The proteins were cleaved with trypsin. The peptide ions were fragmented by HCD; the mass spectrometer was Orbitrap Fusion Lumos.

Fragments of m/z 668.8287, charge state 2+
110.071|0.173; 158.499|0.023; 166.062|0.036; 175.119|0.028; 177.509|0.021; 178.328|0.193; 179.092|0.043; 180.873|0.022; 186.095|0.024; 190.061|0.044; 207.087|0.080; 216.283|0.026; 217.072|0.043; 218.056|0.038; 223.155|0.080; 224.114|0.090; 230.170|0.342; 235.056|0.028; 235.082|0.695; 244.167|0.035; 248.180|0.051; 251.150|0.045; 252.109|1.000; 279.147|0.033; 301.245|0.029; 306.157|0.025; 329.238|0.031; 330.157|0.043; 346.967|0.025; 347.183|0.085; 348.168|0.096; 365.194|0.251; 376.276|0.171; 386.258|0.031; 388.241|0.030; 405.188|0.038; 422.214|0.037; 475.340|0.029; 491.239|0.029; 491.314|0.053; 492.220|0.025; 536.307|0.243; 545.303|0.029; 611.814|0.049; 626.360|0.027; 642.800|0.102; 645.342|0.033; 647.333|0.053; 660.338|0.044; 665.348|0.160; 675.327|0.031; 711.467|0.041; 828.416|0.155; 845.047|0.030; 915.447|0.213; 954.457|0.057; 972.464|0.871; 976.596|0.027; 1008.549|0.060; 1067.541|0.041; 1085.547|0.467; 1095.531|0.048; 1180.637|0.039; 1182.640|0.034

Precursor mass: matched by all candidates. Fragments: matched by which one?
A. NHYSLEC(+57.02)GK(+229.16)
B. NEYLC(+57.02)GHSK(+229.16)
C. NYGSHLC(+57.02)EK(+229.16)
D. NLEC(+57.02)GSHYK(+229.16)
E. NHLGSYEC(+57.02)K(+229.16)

E (NHLGSYEC(+57.02)K(+229.16)). b and y ions matched to peaks: 4 for A, 2 for B, 3 for C, 2 for D and 11 for E.

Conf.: confident
Identified fragments:
* 376.276 = y1 +K(+229.16)
* 536.307 = y2 +C(+57.02)
* 665.348 = y3 +E
* 828.416 = y4 +Y
* 915.447 = y5 +S
* 972.464 = y6 +G
* 1085.547 = y7 +L
* 611.814 = y8^2 +H
* 252.109 = b2 +NH
* 365.194 = b3 +L
* 422.214 = b4 +G
* 647.333 = y3-18
* 954.457 = y6-18
* 1067.541 = y7-18
* 235.082 = b2-17
* 347.183 = b3-18
* 348.168 = b3-17
* 405.188 = b4-17
* 491.239 = b5-18
* 492.220 = b5-17
* 224.114 = a2
* 223.155 = internal HL-28
* 251.150 = internal HL
* 110.071 = Imm-H
* 230.170 = intact tag